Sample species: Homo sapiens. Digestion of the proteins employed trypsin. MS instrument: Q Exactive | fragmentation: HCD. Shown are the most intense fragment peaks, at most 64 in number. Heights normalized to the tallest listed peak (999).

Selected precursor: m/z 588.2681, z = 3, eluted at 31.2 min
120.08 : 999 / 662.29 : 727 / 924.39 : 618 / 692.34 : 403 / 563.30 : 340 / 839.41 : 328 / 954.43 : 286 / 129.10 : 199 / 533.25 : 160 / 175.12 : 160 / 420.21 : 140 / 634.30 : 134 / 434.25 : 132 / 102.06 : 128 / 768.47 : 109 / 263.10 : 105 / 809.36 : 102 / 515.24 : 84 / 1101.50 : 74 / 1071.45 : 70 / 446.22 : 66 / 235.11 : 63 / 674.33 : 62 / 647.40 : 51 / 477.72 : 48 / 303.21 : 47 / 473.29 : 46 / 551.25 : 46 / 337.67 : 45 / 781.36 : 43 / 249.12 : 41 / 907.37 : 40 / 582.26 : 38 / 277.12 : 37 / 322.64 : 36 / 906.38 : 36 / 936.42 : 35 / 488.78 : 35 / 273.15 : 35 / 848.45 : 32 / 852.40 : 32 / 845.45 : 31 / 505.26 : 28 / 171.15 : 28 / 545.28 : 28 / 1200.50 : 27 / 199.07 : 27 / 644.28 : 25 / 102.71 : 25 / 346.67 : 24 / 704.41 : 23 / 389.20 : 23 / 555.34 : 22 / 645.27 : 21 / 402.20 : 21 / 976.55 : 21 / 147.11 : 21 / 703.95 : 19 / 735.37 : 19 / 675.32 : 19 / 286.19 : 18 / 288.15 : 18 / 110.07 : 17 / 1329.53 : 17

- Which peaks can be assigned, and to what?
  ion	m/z
y1 +R	175.12
y2 +K	303.21
y3 +M	434.25
y4 +E	563.30
y5 +E	692.34
y5^2	346.67
y6 +F	839.41
y6^2	420.21
y7 +D	954.43
y7^2	477.72
y8 +F	1101.50
y8^2	551.25
b2 +RM	288.15
b3 +T	389.20
b4 +G	446.22
b5 +S	533.25
b6 +E	662.29
b7 +F	809.36
b8 +D	924.39
b9 +F	1071.45
b10 +E	1200.50
b11 +E	1329.53
y2-NH3	286.19
y4-H2O	545.28
y4-H2O^2	273.15
y5-H2O	674.33
y5-H2O^2	337.67
y7-H2O	936.42
b5-H2O	515.24
b6-H2O	644.28
b6-NH3	645.27
b6-H2O^2	322.64
b8-H2O	906.38
b8-NH3	907.37
a5	505.26
a6	634.30
a7	781.36
parent-H2O^3	582.26
FD-CO internal	235.11
EF-CO internal	249.12
FD internal	263.10
EF internal	277.12
immonium E	102.06
immonium F	120.08

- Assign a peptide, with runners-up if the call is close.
  RMTGSEFDFEEMKR
Certainty: confident

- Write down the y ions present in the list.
  y1, y2, y3, y4, y5, y6, y7 and y8.

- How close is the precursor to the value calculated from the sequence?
  The m/z should be 588.2678 in theory, so the error is +0.6 ppm.

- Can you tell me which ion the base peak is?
  The ion immonium F gives the peak at m/z 120.08; it corresponds to the immonium ion of phenylalanine.